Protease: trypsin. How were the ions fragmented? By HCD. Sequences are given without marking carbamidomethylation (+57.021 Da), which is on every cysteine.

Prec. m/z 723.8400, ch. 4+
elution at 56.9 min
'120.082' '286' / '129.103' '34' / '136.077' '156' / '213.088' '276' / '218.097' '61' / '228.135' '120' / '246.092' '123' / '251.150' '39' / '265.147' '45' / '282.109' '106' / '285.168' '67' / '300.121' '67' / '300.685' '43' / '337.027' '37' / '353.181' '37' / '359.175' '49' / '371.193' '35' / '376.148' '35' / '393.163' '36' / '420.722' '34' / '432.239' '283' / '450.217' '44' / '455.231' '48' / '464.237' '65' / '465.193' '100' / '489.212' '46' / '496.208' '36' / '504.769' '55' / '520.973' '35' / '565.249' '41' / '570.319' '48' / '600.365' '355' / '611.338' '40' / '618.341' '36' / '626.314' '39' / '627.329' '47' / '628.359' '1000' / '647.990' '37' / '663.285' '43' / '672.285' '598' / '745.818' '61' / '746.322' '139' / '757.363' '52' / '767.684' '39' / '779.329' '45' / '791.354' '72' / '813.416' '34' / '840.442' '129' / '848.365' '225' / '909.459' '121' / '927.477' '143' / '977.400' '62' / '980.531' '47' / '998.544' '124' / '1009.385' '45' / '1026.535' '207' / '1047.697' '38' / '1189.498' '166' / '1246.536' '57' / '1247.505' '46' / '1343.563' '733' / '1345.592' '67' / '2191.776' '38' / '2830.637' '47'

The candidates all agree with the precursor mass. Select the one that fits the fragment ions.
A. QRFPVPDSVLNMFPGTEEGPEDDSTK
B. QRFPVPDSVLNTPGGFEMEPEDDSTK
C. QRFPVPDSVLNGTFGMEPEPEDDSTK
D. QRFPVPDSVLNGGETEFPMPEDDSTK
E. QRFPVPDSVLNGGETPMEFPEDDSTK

A, peptide QRFPVPDSVLNMFPGTEEGPEDDSTK. b and y ions with a match: 17 for A, 14 for B, 14 for C, 14 for D and 14 for E.

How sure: high
Matched peaks: 120.082 [immonium F] | 129.103 [y1-18] | 213.088 [internal PD] | 218.097 [internal NM-28] | 228.135 [internal LN] | 246.092 [internal NM] | 265.147 [b4^2] | 282.109 [internal PDS-18] | 285.168 [b2] | 300.121 [internal PDS] | 359.175 [internal LNM] | 393.163 [internal NMF] | 420.722 [b7^2] | 432.239 [b3] | 450.217 [y4] | 455.231 [b8-18^2] | 464.237 [b8^2] | 489.212 [y9^2] | 504.769 [b9-18^2] | 565.249 [y5] | 570.319 [b10^2] | 600.365 [a5] | 611.338 [b5-17] | 618.341 [b11-18^2] | 626.314 [internal PDSVLN] | 627.329 [b11^2] | 628.359 [b5] | 672.285 [y13-18^2] | 745.818 [y14-18^2] | 746.322 [y14-17^2] | 791.354 [y7] | 840.442 [b7] | 848.365 [y8] | 909.459 [b8-18] | 927.477 [b8] | 977.400 [y9] | 998.544 [a9] | 1026.535 [b9] | 1189.498 [y11-18] | 1247.505 [y12-17] | 1343.563 [y13-18]